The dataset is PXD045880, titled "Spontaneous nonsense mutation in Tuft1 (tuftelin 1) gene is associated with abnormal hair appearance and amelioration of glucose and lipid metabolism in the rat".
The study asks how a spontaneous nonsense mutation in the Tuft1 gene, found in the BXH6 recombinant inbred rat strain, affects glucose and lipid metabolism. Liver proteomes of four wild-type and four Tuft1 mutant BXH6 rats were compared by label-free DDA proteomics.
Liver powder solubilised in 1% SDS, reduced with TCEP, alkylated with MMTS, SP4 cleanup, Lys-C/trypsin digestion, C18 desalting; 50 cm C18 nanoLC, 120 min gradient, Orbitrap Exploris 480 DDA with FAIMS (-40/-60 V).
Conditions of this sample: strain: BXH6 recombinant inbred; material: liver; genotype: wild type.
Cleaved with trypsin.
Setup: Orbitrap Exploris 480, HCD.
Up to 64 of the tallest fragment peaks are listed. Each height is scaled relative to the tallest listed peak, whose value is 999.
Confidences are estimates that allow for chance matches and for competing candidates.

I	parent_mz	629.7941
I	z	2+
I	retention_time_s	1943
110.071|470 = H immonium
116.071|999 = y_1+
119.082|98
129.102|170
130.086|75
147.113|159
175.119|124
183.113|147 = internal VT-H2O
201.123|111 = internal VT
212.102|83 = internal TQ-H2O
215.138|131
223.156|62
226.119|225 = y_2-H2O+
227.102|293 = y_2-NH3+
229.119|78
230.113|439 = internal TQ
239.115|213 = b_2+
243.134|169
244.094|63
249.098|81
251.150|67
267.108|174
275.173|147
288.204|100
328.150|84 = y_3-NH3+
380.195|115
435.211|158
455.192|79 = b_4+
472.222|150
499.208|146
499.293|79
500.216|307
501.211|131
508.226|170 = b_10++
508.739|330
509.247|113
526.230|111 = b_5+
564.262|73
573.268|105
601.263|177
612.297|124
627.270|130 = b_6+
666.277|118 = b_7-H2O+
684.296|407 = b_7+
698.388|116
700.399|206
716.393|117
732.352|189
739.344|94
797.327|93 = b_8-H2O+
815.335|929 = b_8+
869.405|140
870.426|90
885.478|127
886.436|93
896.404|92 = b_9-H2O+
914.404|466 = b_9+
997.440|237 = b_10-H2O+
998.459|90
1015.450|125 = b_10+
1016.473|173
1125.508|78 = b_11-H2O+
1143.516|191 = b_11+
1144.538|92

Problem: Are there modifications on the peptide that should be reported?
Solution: No, none.

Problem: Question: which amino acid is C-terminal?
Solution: P (proline).

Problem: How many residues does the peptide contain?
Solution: Its length is 12 residues.

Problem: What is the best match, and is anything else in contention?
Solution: {"THSEATGMVTQP": "firm"}

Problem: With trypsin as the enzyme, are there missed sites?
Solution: None were missed.

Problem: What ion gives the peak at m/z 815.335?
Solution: It is b_8+ at m/z 815.335: the first 8 residues (THSEATGM), charge 1+.

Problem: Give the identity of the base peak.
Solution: Ion y_1+ is the peak at m/z 116.071: the last residue (P), charge 1+.

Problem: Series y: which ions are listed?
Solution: y1.